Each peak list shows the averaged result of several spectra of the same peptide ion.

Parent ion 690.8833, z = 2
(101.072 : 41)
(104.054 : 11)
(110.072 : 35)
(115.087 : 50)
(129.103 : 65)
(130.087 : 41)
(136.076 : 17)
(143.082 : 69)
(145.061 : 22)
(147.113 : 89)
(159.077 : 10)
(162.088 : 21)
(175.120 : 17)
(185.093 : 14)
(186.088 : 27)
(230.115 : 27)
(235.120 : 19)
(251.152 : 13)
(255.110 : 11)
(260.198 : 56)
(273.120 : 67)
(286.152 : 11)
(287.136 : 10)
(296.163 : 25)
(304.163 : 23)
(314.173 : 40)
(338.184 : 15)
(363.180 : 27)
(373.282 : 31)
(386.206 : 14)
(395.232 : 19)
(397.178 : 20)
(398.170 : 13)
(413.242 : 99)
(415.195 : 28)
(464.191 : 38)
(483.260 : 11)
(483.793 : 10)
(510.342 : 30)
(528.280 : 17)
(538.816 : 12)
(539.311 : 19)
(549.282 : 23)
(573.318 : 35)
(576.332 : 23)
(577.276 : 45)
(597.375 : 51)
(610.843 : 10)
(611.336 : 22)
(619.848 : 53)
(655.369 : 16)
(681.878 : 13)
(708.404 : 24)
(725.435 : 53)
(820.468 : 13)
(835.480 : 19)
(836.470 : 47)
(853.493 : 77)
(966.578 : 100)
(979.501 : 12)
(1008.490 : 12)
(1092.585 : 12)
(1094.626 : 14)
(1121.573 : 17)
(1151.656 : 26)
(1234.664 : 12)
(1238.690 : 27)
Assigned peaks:
mz,ion
101.072,immonium Q
110.072,immonium H
115.087,a2
129.103,y1-H2O
130.087,y1-NH3
143.082,b2
145.061,int(SG)
147.113,y1
159.077,int(AS)
186.088,int(GQ)
230.115,b3
251.152,int(HL)
255.110,int(SGQ-H2O)
260.198,y2
273.120,int(SGQ)
287.136,b4
338.184,int(SHL)
373.282,y3
386.206,int(SGQL)
398.170,b5-NH3
415.195,b5
483.793,y8 2+
510.342,y4
528.280,b6
538.816,y9-H2O 2+
539.311,y9-NH3 2+
576.332,y10 2+
597.375,y5
610.843,y11-H2O 2+
611.336,y11-NH3 2+
619.848,y11 2+
655.369,y12 2+
681.878,precursor-H2O 2+
708.404,y6-NH3
725.435,y6
835.480,y7-H2O
836.470,y7-NH3
853.493,y7
966.578,y8
1008.490,b10
1121.573,b11
1151.656,y10
1234.664,b12
1238.690,y11
Hits:
  AASGQLQQSHLLK 0.99
Modifications: none
Chemical formula: C59H101N19O19
Matched intensity: 72%

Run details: The sample was prepared from Escherichia coli. Fragment ions were generated by HCD.